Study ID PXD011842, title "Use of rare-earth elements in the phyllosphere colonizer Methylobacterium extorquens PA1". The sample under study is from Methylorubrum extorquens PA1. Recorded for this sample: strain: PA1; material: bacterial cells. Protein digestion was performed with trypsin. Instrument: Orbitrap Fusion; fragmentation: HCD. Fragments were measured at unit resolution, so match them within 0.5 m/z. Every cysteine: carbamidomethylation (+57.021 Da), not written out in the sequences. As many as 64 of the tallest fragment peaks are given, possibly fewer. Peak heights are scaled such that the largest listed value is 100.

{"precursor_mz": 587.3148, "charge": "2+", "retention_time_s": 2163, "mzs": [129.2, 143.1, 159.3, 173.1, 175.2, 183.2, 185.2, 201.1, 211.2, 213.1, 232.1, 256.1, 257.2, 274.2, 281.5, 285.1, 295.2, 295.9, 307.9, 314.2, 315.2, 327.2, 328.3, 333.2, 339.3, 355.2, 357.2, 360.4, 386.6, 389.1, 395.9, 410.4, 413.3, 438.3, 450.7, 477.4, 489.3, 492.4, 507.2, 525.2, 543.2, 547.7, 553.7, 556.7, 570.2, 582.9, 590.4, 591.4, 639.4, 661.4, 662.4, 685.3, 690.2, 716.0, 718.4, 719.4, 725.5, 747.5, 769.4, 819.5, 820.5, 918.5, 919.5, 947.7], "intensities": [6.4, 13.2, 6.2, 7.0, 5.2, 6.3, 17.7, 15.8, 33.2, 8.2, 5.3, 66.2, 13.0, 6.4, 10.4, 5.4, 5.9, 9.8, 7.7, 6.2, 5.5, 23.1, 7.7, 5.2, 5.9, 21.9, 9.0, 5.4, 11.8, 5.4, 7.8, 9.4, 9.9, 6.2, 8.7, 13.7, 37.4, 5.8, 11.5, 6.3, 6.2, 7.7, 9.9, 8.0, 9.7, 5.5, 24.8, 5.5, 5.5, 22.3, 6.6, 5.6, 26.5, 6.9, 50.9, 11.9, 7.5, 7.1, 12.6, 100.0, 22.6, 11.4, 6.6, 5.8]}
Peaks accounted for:
mz,ion
143.1,b2
175.2,y1
232.1,y2
256.1,b3
327.2,y3-H2O or a4
355.2,b4
410.4,y9 2+
438.3,b5-H2O
450.7,y10-H2O 2+
489.3,y5
570.2,b7
661.4,y7
662.4,y7 M+1
685.3,b8
718.4,y8
719.4,y8 M+1
819.5,y9
820.5,y9 M+1
918.5,y10
919.5,y10 M+1
Peptide call: AALVTGGDSGIGR [secure]
Modifications: none; Theoretical neutral mass: 1172.6149 Da; Precursor mass error: +0.1 ppm; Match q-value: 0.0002; Order not fixed by the main ion series: S9-I11